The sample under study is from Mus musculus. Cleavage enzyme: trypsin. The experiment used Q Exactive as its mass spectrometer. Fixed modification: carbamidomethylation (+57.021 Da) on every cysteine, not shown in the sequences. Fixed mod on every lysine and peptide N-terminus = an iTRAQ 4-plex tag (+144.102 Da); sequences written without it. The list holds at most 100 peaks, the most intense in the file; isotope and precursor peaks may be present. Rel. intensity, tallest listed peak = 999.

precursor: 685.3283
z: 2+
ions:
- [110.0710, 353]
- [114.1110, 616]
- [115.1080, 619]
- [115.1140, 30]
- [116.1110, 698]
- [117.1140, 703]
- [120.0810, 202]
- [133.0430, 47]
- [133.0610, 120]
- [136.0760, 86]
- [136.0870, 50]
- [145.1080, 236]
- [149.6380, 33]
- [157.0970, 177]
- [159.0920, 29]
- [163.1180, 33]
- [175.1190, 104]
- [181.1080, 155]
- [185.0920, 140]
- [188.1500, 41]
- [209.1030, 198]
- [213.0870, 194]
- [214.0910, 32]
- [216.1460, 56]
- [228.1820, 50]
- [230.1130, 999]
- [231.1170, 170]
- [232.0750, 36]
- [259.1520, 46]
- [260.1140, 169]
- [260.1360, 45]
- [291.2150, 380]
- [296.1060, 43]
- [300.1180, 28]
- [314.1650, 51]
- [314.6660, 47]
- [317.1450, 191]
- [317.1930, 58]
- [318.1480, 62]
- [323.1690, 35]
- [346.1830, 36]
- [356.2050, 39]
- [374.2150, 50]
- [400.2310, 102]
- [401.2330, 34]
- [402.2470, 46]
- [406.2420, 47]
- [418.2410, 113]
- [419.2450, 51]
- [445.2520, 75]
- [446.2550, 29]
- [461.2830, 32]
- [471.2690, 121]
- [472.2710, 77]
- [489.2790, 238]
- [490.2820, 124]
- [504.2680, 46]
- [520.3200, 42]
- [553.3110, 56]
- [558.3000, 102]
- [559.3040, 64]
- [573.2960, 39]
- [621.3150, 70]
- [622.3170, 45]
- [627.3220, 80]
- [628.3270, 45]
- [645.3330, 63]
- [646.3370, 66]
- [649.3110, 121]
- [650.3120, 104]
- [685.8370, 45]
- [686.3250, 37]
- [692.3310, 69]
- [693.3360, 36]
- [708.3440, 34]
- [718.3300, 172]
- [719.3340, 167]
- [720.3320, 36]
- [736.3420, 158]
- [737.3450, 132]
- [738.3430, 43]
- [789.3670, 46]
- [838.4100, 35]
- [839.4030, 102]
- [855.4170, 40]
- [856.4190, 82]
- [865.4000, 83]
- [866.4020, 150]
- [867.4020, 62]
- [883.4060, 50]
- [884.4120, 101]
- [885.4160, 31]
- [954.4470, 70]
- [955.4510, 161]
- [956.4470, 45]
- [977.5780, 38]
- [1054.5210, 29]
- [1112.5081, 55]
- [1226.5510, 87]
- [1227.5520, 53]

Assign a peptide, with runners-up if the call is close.
ATTACSFAVSPN [confident]

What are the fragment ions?
| m/z | ion |
|---|---|
| 230.1130 | y2 |
| 117.1140 | tag reporter |
| 116.1110 | tag reporter |
| 115.1080 | tag reporter |
| 114.1110 | tag reporter |
| 489.2790 | b4 |
| 145.1080 | whole tag |
| 120.0810 | imm(F) |
| 213.0870 | y2-NH3 |
| 317.1450 | y3 |
| 718.3300 | b6-H2O |
| 231.1170 | y2 13C |
| 736.3420 | b6 |
| 737.3450 | b6 13C |
| 490.2820 | b4 13C |
| 471.2690 | b4-H2O |
| 649.3110 | b5 |
| 133.0610 | y1 |
| 418.2410 | b3 |
| 650.3120 | b5 13C |
| 400.2310 | b3-H2O |
| 865.4000 | b7-H2O |
| 472.2710 | b4-H2O 13C |
| 621.3150 | a5 |
| 954.4470 | b8 |
| 318.1480 | y3 13C |
| 317.1930 | b2 |
| 216.1460 | b1 |
| 419.2450 | b3 13C |
| 883.4060 | b7 |
| 133.0430 | imm(C(cam)) |
| 622.3170 | a5 13C |
| 738.3430 | b6 13C2 |
| 188.1500 | a1 |
| 855.4170 | a7 |
| 401.2330 | b3-H2O 13C |
| 708.3440 | a6 |
| 214.0910 | y2-NH3 13C |
| 461.2830 | a4 |
| 115.1140 | tag reporter |
| 300.1180 | y3-NH3 |

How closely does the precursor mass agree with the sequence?
From the calculated m/z, 685.3306, an error of -3.3 ppm follows.

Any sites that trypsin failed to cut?
Count: 0.